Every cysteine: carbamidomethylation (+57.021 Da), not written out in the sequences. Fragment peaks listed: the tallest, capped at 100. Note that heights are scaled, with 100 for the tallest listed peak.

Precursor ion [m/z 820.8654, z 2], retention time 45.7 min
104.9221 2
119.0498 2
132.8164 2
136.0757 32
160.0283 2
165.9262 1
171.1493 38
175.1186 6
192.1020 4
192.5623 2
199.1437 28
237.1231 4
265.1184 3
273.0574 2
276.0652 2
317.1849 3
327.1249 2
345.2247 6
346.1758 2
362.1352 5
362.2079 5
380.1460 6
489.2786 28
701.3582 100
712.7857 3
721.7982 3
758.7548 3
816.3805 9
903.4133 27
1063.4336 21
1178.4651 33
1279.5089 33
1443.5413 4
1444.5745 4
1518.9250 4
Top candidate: VVYTDCSDPDGSGIR [confident, 99%]
Mods: only the fixed ones | Precursor mass error: +0.9 ppm | Matched intensity: 91% | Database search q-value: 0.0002 | Order taken from the database: P9-D10, G11-S12, G13-I14
Peak annotations: 175.1186 -> y1 | 345.2247 -> y3 | 489.2786 -> y5 | 701.3582 -> y7 | 816.3805 -> y8 | 903.4133 -> y9 | 1063.4336 -> y10 | 1178.4651 -> y11 | 1279.5089 -> y12 | 721.7982 -> y13++ | 199.1437 -> b2 | 362.2079 -> b3 | 712.7857 -> y13-H2O++ | 171.1493 -> a2 | 237.1231 -> internal YT-CO | 265.1184 -> internal YT | 276.0652 -> internal DC | 362.1352 -> internal YTD-H2O | 380.1460 -> internal YTD | 136.0757 -> Y immonium

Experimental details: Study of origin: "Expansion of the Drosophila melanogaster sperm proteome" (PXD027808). Taxon: Drosophila melanogaster. Sperm in LDS buffer with reducing agent, 1D SDS-PAGE, in-gel trypsin digestion; nano C18 EASY-spray column, 120 min acetonitrile gradient; Q Exactive, data-dependent Top 20 MS/MS. Recorded for this sample: strain: w1118; material: sperm from seminal vesicles; time: 7 days old; medium: cornmeal medium. Proteolysis was carried out with trypsin. Mass spectrometer: Q Exactive.